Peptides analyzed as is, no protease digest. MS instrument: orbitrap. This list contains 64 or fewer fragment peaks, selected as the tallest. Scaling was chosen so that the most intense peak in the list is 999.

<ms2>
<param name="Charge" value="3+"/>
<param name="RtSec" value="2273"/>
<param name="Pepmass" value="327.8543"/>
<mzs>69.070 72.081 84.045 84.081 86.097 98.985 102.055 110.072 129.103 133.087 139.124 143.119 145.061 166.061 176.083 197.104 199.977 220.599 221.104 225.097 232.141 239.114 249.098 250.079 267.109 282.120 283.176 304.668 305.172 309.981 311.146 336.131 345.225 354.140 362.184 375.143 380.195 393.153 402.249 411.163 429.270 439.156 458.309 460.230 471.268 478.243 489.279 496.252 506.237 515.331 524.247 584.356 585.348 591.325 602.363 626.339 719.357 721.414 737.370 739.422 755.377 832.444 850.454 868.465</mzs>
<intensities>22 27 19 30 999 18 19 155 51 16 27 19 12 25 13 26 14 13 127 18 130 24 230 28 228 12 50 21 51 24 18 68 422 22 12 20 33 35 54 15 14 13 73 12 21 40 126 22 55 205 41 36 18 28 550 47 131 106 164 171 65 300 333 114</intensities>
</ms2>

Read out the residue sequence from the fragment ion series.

The precursor sits at m/z 327.8543 with charge 3+, so the neutral mass is 980.541 Da.

Take water plus a proton (19.018) as the start and read the y series from the C-terminus:
y? 345.225: +326.207 = a gap (residues unknown)
y? 458.309: +113.084 = L/I
y? 515.331: +57.022 = G
y? 602.363: +87.032 = S
y? 739.422: +137.059 = H
y? 868.465: +129.043 = E
Subtracting the last y ion from MH+: 113.08 = L/I

b series read N-terminus first; origin at a proton (1.007):
b? 380.195: +379.188 = a gap (residues unknown)
b? 524.247: +144.052 = a gap consistent with G + S
b? 850.454: +326.207 = a gap (residues unknown)
Gap between the last b ion and the whole peptide (MH+, less water): 113.08 = L/I

The complement of y 345.225 lies 213.12 from b 850.454: a gap consistent with G + R, or N + V

Combined: LEHSGL[213.12]L. These steps give only the mass of each gap. L stands for leucine or isoleucine, which have the same mass.

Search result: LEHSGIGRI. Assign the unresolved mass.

Gap 213.12 -> GR (213.123)
Calculated mass 980.540 Da; observed 980.541 Da.

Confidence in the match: 99%
Peak identities:
m/z 345.225: y3
m/z 458.309: y4
m/z 515.331: y5
m/z 602.363: y6
m/z 739.422: y7
m/z 868.465: y8
m/z 380.195: b3
m/z 524.247: b5
m/z 850.454: b8
m/z 584.356: y6-H2O
m/z 721.414: y7-H2O
m/z 362.184: b3-H2O
m/z 506.237: b5-H2O
m/z 832.444: b8-H2O
m/z 496.252: a5
m/z 145.061: int. SG
m/z 197.104: int. HS-CO
m/z 225.097: int. HS
m/z 239.114: int. EH-CO
m/z 249.098: int. EH-H2O
m/z 267.109: int. EH
m/z 282.120: int. HSG
m/z 336.131: int. EHS-H2O
m/z 354.140: int. EHS
m/z 411.163: int. EHSG
m/z 84.045: Imm-E-H2O
m/z 86.097: Imm-L/I
m/z 102.055: Imm-E
m/z 110.072: Imm-H